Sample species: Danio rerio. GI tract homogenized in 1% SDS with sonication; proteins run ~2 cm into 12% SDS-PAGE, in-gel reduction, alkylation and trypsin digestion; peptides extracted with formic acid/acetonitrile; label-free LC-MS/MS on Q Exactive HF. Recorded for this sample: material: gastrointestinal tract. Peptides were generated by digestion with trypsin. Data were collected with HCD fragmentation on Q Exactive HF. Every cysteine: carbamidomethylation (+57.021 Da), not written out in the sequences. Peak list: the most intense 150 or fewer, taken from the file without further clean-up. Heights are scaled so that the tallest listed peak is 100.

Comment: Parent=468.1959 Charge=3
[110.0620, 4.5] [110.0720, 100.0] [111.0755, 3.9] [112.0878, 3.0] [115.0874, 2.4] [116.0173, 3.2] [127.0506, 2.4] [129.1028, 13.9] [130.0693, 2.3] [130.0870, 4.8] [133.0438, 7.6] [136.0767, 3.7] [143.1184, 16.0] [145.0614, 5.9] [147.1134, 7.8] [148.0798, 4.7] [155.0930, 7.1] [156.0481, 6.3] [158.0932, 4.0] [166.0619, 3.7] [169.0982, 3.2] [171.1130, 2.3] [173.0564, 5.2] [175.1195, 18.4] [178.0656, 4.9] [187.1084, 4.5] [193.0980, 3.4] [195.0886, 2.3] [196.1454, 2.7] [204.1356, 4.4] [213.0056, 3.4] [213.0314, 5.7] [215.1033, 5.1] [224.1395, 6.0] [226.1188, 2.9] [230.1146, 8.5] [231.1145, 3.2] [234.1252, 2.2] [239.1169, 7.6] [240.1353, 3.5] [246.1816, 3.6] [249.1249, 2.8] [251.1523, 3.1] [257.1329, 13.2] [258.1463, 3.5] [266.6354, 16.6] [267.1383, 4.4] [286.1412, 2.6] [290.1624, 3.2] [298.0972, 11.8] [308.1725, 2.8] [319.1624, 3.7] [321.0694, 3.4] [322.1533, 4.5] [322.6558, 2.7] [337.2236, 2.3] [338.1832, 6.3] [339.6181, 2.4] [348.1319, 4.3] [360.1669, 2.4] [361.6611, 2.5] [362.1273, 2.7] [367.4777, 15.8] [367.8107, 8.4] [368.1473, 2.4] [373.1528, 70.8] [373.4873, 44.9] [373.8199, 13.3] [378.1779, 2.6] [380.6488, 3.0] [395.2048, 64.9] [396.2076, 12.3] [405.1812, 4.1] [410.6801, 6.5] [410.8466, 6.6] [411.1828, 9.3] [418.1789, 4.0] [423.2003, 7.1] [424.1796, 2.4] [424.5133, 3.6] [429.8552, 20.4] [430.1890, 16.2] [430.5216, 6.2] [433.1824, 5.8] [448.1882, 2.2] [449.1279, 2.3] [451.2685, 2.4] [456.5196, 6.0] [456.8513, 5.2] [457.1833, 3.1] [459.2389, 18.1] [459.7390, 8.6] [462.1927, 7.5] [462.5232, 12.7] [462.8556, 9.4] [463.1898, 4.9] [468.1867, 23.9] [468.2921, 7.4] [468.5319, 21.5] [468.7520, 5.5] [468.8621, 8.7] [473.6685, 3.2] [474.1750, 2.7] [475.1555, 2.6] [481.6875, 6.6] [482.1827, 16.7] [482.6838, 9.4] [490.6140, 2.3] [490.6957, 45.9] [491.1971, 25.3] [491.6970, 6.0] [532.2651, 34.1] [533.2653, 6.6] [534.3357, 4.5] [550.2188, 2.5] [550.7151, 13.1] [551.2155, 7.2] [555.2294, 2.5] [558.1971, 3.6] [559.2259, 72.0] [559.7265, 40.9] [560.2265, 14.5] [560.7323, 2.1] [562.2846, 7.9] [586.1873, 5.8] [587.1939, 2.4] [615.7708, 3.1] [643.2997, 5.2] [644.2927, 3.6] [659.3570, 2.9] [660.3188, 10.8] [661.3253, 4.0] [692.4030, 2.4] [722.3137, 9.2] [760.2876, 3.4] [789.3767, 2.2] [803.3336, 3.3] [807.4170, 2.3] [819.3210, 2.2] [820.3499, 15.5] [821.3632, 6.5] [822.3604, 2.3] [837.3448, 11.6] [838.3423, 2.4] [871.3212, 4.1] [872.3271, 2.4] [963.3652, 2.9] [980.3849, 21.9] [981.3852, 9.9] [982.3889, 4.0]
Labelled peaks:
mz,ion
175.1195,y1 +R
338.1832,y2 +Y
395.2048,y3 +G
532.2651,y4 +H
266.6354,y4²⁺
660.3188,y5 +Q
820.3499,y6 +C
410.6801,y6²⁺
980.3849,y7 +C
490.6957,y7²⁺
559.2259,y8²⁺ +H
373.1528,y8³⁺
615.7708,y9²⁺ +I
410.8466,y9³⁺
429.8552,y10³⁺ +G
173.0564,b2 +DG
286.1412,b3 +I
423.2003,b4 +H
871.3212,b7 +CCQ
158.0932,y1-NH3
378.1779,y3-NH3
643.2997,y5-NH3
322.1533,y5-NH3²⁺
803.3336,y6-NH3
963.3652,y7-NH3
482.1827,y7-NH3²⁺
550.7151,y8-NH3²⁺
145.0614,a2
258.1463,a3
462.1927,precursor-H2O³⁺
462.5232,precursor-NH3³⁺
143.1184,int(GI-CO)
171.1130,int(GI)
195.0886,int(HG)
251.1523,int(IH)
298.0972,int(HC)
308.1725,int(GIH)
321.0694,int(CC)
411.1828,int(IHC)
449.1279,int(CCQ)
586.1873,int(HCCQ)
110.0720,imm. H
112.0878,imm. R-NH3
133.0438,imm. C(cam)
136.0767,imm. Y
111.0755,imm. H 13C
267.1383,y4²⁺ 13C
322.6558,y5-NH3²⁺ 13C
373.4873,y8³⁺ 13C
373.8199,y8³⁺ 13C2
396.2076,y3 13C
430.1890,y10³⁺ 13C
430.5216,y10³⁺ 13C2
462.8556,precursor-NH3³⁺ 13C
463.1898,precursor-NH3³⁺ 13C2
482.6838,y7-NH3²⁺ 13C
491.1971,y7²⁺ 13C
491.6970,y7²⁺ 13C2
533.2653,y4 13C
551.2155,y8-NH3²⁺ 13C
559.7265,y8²⁺ 13C
560.2265,y8²⁺ 13C2
560.7323,y8²⁺ 13C3
587.1939,int(HCCQ) 13C
661.3253,y5 13C
872.3271,b7 13C
981.3852,y7 13C
982.3889,y7 13C2
Interpretation: DGIHCCQHGYR - 99%
Molecular formula: C56H83N21O18S2
Calculated mass: 1401.5666 Da
Precursor mass error: -0.5 ppm
Intensity explained: 69%
Observed mass: 1401.566 Da